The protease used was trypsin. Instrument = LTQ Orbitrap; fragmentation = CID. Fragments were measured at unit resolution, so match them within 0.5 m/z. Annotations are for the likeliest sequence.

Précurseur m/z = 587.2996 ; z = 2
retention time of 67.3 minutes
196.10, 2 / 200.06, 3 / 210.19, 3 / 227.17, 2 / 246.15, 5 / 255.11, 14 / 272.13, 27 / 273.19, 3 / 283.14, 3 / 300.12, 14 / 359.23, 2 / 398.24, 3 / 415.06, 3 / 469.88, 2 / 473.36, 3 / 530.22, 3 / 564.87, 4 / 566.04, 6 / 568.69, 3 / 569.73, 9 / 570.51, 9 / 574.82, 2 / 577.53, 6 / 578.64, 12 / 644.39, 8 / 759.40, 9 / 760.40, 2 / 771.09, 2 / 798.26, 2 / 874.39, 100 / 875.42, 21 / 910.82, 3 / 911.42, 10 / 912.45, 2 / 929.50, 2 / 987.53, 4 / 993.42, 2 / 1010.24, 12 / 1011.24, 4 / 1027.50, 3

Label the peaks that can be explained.
246.15 = y2 +VK, 359.23 = y3 +I, 473.36 = y4 +N, 644.39 = y6 +GN, 759.40 = y7 +D, 874.39 = y8 +D, 987.53 = y9 +I, 300.12 = b2 +WI, 415.06 = b3 +D, 530.22 = b4 +D, 1027.50 = b9, 283.14 = b2-NH3, 798.26 = b7-NH3, 911.42 = b8-NH3, 272.13 = a2, 760.40 = y7 iso1, 875.42 = y8 iso1, 912.45 = b8-NH3 iso1

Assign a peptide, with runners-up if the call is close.
WIDDGNNIVK
Chance of being right: 99%
Runners-up: none close

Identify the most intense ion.
The peak at m/z 874.39 is y8: the last 8 residues (DDGNNIVK), charge 1+.

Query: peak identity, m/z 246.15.
The peak at m/z 246.15 is y2: the last 2 residues (VK), charge 1+.

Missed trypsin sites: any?
Zero missed sites.

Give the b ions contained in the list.
b2, b3, b4 and b9.